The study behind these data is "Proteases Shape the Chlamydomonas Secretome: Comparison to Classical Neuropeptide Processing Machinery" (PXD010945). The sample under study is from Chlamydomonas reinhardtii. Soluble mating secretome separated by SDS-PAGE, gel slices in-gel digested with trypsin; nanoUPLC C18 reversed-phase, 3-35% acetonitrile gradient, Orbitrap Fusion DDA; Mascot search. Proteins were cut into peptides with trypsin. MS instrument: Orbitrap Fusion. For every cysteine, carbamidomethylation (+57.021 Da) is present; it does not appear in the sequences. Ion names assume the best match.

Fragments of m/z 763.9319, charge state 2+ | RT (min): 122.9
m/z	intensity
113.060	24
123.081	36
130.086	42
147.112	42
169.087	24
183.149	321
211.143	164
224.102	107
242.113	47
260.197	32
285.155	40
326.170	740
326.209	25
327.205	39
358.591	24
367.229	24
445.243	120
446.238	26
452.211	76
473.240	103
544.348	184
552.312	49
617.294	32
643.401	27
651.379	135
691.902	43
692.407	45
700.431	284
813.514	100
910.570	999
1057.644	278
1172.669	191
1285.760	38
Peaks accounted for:
| m/z | ion |
|---|---|
| 130.09 | y1-NH3+ |
| 147.11 | y1+ |
| 183.15 | int. PL-CO |
| 211.14 | int. PL |
| 224.10 | b3-H2O+ |
| 242.11 | b3+ |
| 260.20 | y2+ |
| 285.16 | int. VGQ |
| 326.17 | int. PLD |
| 452.21 | b5-H2O+ |
| 473.24 | int. PLDF |
| 544.35 | y5+ |
| 552.31 | int. PIGVGQ |
| 617.29 | b6+ |
| 643.40 | y6+ |
| 691.90 | y13++ |
| 692.41 | y13++ M+1 |
| 700.43 | y7+ |
| 813.51 | y8+ |
| 910.57 | y9+ |
| 1057.64 | y10+ |
| 1172.67 | y11+ |
| 1285.76 | y12+ |
Interpretation: GSPLDFPIGVGQVIK, confident
Mods: none; Formula: C71H115N17O20; Calculated monoisotopic mass: 1525.8504 Da; Explained intensity: 89%; Cleavages seen: 11 of 14; Measured neutral mass: 1525.849 Da; Order not shown by the fragments: G1-S2, G11-V13